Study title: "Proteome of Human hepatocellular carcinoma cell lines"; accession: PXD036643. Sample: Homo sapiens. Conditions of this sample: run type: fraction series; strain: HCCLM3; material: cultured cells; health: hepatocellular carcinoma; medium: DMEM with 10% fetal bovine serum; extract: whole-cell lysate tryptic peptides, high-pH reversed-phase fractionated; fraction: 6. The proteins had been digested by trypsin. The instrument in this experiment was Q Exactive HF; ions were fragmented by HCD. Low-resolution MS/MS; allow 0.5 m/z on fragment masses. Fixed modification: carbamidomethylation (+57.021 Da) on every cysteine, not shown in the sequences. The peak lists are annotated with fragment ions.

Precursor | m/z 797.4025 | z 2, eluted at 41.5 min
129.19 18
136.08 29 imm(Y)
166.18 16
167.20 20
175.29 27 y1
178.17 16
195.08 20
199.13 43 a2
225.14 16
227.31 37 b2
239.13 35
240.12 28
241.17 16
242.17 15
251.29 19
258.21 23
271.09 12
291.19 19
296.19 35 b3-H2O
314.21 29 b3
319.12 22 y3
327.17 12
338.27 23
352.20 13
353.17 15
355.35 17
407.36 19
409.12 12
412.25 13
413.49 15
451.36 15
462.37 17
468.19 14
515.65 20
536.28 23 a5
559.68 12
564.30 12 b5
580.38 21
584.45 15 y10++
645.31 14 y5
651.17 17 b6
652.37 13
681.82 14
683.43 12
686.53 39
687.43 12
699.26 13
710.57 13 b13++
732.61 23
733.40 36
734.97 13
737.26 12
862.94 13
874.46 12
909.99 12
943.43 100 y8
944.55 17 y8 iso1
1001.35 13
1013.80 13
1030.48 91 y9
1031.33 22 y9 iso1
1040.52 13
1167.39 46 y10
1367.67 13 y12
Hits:
* LLSLHSPNSYYGSR (prob. 99%)
PTMs: none; Elemental formula: C71H108N20O22; Theoretical neutral mass: 1592.7947 Da; Protein: Neurobeachin-like protein 1 (NBEAL1, Q6ZS30); Location: 1979-1992